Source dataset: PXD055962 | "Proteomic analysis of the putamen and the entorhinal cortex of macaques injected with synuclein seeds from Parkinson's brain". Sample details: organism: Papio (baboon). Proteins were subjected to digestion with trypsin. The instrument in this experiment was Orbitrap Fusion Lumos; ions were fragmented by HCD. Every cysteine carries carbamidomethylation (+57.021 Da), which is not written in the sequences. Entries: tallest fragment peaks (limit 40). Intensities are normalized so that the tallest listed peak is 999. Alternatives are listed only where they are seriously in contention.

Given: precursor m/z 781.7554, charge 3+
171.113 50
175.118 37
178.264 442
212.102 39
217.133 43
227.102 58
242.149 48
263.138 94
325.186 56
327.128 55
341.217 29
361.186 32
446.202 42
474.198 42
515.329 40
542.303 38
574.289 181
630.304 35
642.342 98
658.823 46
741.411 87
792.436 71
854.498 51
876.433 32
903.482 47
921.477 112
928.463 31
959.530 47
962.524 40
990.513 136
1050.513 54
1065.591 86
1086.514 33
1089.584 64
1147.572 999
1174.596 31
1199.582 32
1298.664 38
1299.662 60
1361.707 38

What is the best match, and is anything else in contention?
VAETLQVLQTLPEENYQVLR
ID confidence: confident, 99%
Not ruled out: none found

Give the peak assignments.
1147.572 = y9, 574.289 = y9^2, 921.477 = y7, 642.342 = b6, 741.411 = b7, 1065.591 = b10-H2O, 792.436 = y6, 227.102 = PE internal, 1050.513 = y8, 854.498 = b8, 171.113 = b2, 242.149 = LQ internal, 515.329 = y4, 1361.707 = y11, 175.118 = y1, 341.217 = LQV internal

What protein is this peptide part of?
Rho GTPase activating protein 1 (ARHGAP1, A0A096MXU4, Papio anubis), residues 350 to 369.

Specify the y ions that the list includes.
y1, y4, y6, y7, y8, y9 and y11.